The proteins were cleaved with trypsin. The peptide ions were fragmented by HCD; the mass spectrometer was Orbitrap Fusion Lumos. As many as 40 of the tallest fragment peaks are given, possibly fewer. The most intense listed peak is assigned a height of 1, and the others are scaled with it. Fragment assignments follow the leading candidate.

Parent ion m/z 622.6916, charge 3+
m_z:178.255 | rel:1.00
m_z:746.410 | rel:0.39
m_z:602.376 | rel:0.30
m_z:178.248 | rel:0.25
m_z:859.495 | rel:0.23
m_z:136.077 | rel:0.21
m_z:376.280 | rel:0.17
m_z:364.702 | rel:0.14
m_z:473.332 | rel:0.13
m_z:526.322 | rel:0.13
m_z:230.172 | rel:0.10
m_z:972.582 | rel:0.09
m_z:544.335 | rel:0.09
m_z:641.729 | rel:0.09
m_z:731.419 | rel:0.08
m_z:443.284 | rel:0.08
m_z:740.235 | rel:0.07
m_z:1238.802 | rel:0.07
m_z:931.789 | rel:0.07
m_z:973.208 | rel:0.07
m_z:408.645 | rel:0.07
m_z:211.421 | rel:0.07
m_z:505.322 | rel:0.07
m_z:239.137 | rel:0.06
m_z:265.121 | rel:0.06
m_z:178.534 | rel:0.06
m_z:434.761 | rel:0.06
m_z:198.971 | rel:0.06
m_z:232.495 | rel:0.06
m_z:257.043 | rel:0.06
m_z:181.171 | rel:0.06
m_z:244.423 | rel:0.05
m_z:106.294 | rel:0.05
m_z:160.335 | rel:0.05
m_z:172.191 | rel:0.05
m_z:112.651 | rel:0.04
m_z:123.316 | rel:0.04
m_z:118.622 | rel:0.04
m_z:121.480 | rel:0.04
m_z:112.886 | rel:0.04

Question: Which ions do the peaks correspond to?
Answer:
ion	m/z
y1 +K[TMT6plex]	376.28
y2 +E	505.32
y3 +P	602.38
y4 +E	731.42
b2 +[TMT6plex]-NV	443.28
b3 +T	544.34
b4 +W[Oxidation]	746.41
b5 +I	859.50
b6 +L	972.58
b3-H2O	526.32
Imm-Y	136.08
intact tag	230.17

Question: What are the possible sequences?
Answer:
#1 [TMT6plex]-NVTW[Oxidation]ILYEPEK[TMT6plex] (probable)

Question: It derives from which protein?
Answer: Methyltransferase type 11 (Dhaf_0334, B8G0Y2), residues 120 to 130.